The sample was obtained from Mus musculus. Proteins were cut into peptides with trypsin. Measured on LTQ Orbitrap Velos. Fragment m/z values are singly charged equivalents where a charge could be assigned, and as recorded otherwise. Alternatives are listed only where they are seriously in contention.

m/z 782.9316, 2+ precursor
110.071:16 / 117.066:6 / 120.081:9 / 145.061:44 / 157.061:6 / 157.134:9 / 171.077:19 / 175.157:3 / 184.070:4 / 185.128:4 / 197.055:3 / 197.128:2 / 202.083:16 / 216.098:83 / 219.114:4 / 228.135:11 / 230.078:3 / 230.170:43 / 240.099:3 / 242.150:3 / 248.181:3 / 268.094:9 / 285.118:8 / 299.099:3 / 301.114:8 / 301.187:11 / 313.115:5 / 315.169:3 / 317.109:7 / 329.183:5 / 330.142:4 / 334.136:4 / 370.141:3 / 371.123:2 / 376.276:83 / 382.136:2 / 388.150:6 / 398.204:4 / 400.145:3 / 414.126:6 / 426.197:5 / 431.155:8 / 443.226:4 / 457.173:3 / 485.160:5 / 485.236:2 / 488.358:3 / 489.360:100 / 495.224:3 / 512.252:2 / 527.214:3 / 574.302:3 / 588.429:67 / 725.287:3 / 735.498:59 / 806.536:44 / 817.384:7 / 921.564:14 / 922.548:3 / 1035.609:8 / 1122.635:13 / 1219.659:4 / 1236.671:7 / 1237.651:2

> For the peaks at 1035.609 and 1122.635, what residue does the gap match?
It works out to 87.026, which fits serine (S) (residue mass 87.032).

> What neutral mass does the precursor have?
1563.849 Da, calculated as (m/z − 1.00728) × 2.

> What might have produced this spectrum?
SGALNSNDAFVLK(+229.16) (confidence 0.99)

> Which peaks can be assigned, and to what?
mz,ion
117.066,a2
120.081,imm(F)
145.061,b2
157.134,internal-AL-28
184.070,internal-NS-18
185.128,internal-AL
202.083,internal-NS
216.098,b3
219.114,internal-AF
228.135,internal-LN
230.078,internal-ND
230.170,cleaved tag
242.150,internal-GAL
299.099,internal-SND-18
301.114,internal-NDA
301.187,a4
315.169,internal-LNS
317.109,internal-SND
329.183,b4
376.276,y1
388.150,internal-SNDA
426.197,b5-17
431.155,internal-NSND
443.226,b5
489.360,y2
512.252,b6-18
588.429,y3
735.498,y4
806.536,y5
921.564,y6
1035.609,y7
1122.635,y8
1219.659,y9-17
1236.671,y9

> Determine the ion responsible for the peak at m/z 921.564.
mz=921.564; ion=y6; description=the last 6 residues (DAFVLK), charge 1+